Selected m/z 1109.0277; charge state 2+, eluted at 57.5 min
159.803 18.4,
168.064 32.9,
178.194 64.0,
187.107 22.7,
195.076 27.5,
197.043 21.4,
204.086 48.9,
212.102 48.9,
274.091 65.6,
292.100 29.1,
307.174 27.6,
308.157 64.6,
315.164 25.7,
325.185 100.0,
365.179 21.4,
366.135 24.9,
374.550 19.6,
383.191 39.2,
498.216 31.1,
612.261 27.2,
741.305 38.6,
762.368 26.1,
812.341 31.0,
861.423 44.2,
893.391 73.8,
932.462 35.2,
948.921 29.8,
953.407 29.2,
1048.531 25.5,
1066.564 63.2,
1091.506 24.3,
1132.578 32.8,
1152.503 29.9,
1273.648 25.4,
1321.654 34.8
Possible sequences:
1) NPLGDDEASATVSKTETSQVAP (confidence 90%)
Molecular formula: C91H149N25O39; Theoretical neutral mass: 2216.0445 Da; Precursor mass error: -1.6 ppm; Intensity explained: 41%; Cleavages seen: 6 of 21; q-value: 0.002; Cleavage: one end was not made by the enzyme; Order not fixed by the main ion series: N1-P2, G4-D6, S9-V20, A21-P22
Marked peaks:
m/z 187.107: y2
m/z 212.102: b2
m/z 325.185: b3
m/z 612.261: b6
m/z 741.305: b7
m/z 812.341: b8
m/z 195.076: b2-NH3
m/z 307.174: b3-H2O
m/z 308.157: b3-NH3
m/z 365.179: b4-NH3
m/z 1152.503: b12-H2O
m/z 315.164: int(SQV)
m/z 383.191: int(PLGD)
m/z 498.216: int(PLGDD)

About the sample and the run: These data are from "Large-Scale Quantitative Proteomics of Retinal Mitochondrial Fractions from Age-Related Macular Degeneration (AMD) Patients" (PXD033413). The specimen is from Homo sapiens. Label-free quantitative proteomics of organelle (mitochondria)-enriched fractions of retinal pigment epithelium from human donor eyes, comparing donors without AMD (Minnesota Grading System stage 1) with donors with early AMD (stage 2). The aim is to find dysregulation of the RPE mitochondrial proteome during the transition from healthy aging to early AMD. Sample conditions: material: retinal pigment epithelium, organelle-enriched fraction; clinical group: early AMD (Minnesota Grading System stage 2). Cleaved with trypsin. Data were collected on Orbitrap Fusion Lumos.